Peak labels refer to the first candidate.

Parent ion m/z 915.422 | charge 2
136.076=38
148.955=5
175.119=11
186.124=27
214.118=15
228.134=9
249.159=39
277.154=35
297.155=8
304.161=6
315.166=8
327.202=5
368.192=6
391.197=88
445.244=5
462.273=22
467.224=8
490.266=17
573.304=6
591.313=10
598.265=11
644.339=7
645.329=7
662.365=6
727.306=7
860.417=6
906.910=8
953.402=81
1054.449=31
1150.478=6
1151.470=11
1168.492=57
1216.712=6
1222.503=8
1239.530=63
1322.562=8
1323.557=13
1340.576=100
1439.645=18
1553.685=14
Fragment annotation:
175.119: y1 +R
304.161: y2 +E
467.224: y3 +Y
598.265: y4 +M
727.306: y5 +E
953.402: y7 +PE
1054.449: y8 +T
1168.492: y9 +N
1239.530: y10 +A
1340.576: y11 +T
1439.645: y12 +V
1553.685: y13 +N
277.154: b2 +YL
391.197: b3 +N
490.266: b4 +V
591.313: b5 +T
1150.478: y9-H2O
1151.470: y9-NH3
1222.503: y10-NH3
1322.562: y11-H2O
1323.557: y11-NH3
573.304: b5-H2O
644.339: b6-H2O
645.329: b6-NH3
860.417: b8-NH3
249.159: a2
462.273: a4
906.910: precursor-NH3++
186.124: internal NV-CO
214.118: internal NV
228.134: internal LN
297.155: internal NVT-H2O
315.166: internal NVT
327.202: internal LNV
136.076: imm Y
Likeliest peptide: YLNVTANTPEEMYER
How sure: 99%
PTMs: none
Elemental formula: C79H120N20O28S
Matched intensity: 97%
Bonds covered: 12 of 14
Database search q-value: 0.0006
Specificity: one end was not made by the enzyme
Order not fixed by the main ion series: Y1-L2, P9-E10

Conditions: For digestion, trypsin was used. Tandem mass spectra were obtained on Q Exactive by means of HCD fragmentation.